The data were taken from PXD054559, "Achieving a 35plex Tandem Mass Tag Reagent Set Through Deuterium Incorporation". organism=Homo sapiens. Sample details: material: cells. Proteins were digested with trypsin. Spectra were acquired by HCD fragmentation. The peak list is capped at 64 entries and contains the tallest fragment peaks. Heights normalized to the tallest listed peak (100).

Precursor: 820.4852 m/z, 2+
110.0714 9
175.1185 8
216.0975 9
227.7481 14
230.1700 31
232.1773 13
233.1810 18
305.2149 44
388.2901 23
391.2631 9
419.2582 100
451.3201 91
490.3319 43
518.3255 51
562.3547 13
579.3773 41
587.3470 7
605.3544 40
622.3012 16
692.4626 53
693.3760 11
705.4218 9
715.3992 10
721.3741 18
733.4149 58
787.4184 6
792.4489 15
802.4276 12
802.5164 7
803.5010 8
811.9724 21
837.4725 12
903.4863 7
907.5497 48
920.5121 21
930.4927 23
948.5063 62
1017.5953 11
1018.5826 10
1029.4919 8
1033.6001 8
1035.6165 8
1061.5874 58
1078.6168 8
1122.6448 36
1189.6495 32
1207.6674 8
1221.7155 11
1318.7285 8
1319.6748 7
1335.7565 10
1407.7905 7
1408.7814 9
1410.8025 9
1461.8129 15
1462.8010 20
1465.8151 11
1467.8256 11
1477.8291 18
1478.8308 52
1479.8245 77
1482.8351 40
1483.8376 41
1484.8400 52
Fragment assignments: {"216.0975": "int. SQ", "305.2149": "intact tag", "391.2631": "a1", "419.2582": "b1", "451.3201": "y1", "490.3319": "a2", "518.3255": "b2", "562.3547": "y2-NH3", "579.3773": "y2", "587.3470": "b3-H2O", "605.3544": "b3", "692.4626": "y3", "705.4218": "a4", "715.3992": "b4-H2O", "733.4149": "b4", "802.4276": "b5-H2O", "803.5010": "y4-NH3", "811.9724": "parent-NH3++", "907.5497": "y5", "920.5121": "a6", "930.4927": "b6-H2O", "948.5063": "b6", "1017.5953": "y6-H2O", "1018.5826": "y6-NH3", "1033.6001": "a7", "1035.6165": "y6", "1061.5874": "b7", "1122.6448": "y7", "1189.6495": "b8", "1221.7155": "y8"}
Top candidate: (tmtpro)-NVSQSQLQK(tmtpro) - confident
PTMs: a TMTpro tag on the N-terminus and a TMTpro tag on K9; Monoisotopic mass: 1638.9550 Da; Precursor mass error: +0.5 ppm; Explained intensity: 61%; Bond coverage: 7 of 8; Organism: Homo sapiens; Precursor neutral mass: 1638.956 Da